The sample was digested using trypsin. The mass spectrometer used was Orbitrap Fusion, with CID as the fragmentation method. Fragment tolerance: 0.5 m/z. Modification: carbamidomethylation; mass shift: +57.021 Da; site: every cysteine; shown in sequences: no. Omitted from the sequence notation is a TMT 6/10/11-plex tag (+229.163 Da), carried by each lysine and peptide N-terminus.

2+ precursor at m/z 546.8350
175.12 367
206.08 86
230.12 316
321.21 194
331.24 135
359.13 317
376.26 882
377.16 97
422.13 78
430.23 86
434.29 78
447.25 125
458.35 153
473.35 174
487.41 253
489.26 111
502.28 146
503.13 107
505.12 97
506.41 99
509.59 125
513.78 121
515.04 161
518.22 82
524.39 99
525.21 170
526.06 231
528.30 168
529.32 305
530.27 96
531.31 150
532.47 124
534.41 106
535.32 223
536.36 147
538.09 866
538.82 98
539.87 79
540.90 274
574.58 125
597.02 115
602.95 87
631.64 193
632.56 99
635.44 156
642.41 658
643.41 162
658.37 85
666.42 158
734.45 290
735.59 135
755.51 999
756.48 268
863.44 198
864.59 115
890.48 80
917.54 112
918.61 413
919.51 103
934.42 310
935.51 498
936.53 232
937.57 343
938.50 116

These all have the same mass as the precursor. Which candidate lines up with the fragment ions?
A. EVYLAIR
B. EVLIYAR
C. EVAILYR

C, EVAILYR. b and y ions with a match: 6 for A, 6 for B and 9 for C.

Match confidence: 0.99
Marked peaks: 175.12 -> y1+; 635.44 -> y5+; 734.45 -> y6+; 359.13 -> b1+; 458.35 -> b2+; 529.32 -> b3+; 642.41 -> b4+; 755.51 -> b5+; 918.61 -> b6+; 434.29 -> y3-NH3+; 331.24 -> a1+; 430.23 -> a2+; 538.09 -> precursor-H2O++; 530.27 -> b3+ isotope; 643.41 -> b4+ isotope; 735.59 -> y6+ isotope; 756.48 -> b5+ isotope; 919.51 -> b6+ isotope